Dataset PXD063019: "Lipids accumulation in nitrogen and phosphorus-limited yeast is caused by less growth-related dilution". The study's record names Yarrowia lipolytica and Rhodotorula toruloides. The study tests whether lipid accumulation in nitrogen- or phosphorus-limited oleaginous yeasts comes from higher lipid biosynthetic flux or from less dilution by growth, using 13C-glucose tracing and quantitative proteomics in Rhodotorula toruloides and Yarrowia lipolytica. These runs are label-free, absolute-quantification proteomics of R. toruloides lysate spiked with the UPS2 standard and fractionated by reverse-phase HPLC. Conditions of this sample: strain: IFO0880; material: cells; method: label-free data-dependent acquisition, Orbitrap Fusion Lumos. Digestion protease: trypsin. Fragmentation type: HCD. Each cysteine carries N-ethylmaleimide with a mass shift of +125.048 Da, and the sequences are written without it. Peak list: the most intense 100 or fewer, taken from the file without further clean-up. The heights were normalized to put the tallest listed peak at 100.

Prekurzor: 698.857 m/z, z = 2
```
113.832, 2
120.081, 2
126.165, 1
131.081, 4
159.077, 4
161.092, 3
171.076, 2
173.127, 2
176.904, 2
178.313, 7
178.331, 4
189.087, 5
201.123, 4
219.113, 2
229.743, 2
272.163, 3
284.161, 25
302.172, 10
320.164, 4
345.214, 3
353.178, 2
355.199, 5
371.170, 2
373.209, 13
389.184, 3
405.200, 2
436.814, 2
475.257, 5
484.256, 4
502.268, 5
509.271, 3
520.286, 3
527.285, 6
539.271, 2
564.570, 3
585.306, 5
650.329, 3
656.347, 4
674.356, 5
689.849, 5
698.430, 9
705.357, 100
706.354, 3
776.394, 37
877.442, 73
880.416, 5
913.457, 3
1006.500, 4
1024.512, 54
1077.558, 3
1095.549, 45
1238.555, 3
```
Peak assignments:
y7 705.357
y7++ 353.178
y8 +A 776.394
y9 +T 877.442
y10 +F 1024.512
y11 +A 1095.549
b2 +TS 189.087
b3 +I 302.172
b4 +A 373.209
y10-H2O 1006.500
y11-H2O++ 539.271
b2-H2O 171.076
b3-H2O 284.161
b4-H2O 355.199
b5-H2O 502.268
b7-H2O 674.356
a2 161.092
a4 345.214
p-H2O++ 689.849
int SA-CO 131.081
int SA 159.077
int SI 201.123
int AF 219.113
int SIA 272.163
int AFT 320.164
immonium F 120.081
y7 M+1 706.354
Proposed peptides:
* TSIAFTAPSTSASR, probability 0.90
Theoretical neutral mass: 1395.6994 Da
Explained intensity: 83%
Precursor neutral mass: 1395.699 Da